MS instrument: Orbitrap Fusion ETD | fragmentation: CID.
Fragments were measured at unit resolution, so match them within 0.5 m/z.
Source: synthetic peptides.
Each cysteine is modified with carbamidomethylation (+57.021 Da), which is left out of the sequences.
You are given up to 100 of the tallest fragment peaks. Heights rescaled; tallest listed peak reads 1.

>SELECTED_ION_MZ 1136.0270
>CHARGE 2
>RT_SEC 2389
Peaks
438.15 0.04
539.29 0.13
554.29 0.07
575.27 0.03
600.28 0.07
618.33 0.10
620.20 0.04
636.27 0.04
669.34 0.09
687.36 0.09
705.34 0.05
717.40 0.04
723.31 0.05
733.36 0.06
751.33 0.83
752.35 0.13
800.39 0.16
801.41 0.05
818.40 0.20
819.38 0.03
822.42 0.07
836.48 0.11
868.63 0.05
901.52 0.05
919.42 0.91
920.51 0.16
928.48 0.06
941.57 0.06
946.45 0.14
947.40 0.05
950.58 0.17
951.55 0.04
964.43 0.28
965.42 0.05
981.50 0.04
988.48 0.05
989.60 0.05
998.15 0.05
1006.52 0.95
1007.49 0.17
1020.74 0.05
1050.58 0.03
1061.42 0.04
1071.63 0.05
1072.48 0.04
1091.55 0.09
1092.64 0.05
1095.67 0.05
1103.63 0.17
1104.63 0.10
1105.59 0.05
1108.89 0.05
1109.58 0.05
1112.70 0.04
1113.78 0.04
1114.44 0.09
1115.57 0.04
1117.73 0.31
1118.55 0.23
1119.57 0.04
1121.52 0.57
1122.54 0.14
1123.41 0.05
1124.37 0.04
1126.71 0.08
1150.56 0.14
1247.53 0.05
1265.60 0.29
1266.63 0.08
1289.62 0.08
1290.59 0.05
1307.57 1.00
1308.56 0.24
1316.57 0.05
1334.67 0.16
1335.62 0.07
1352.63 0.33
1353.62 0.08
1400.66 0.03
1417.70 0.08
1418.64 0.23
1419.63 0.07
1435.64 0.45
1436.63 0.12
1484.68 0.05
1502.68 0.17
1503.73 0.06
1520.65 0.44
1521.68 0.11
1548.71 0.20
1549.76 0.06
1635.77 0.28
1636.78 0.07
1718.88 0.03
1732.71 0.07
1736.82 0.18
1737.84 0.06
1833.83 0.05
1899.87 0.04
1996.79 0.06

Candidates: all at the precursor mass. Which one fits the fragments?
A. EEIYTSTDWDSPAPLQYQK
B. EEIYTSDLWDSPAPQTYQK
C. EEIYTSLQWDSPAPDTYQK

EEIYTSLQWDSPAPDTYQK (C).

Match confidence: 99%
Matched peaks: y3 438.15 | y4 539.29 | y6 751.33 | y7 822.42 | y8 919.42 | y9 1006.52 | y10 1121.52 | y11 1307.57 | y12 1435.64 | y13 1548.71 | y14 1635.77 | y15 1736.82 | y16 1899.87 | y16²⁺ 950.58 | y18²⁺ 1071.63 | b6 723.31 | b7 836.48 | b8 964.43 | b9 1150.56 | b10 1265.60 | b11 1352.63 | b13 1520.65 | b15 1732.71 | b16 1833.83 | b17 1996.79 | y6-H2O 733.36 | y8-H2O 901.52 | y9-H2O 988.48 | y11-H2O 1289.62 | y12-H2O 1417.70 | y12-NH3 1418.64 | y15-H2O 1718.88 | b5-H2O 618.33 | b6-H2O 705.34 | b7-H2O 818.40 | b8-H2O 946.45 | b10-H2O 1247.53 | b11-H2O 1334.67 | b13-H2O 1502.68 | y6 13C 752.35 | y8 13C 920.51 | b8 13C 965.42 | y9 13C 1007.49 | y10 13C 1122.54 | b10 13C 1266.63 | y11 13C 1308.56 | b11 13C 1353.62 | y12-NH3 13C 1419.63 | y12 13C 1436.63 | b13 13C 1521.68 | y13 13C 1549.76 | y14 13C 1636.78 | y15 13C 1737.84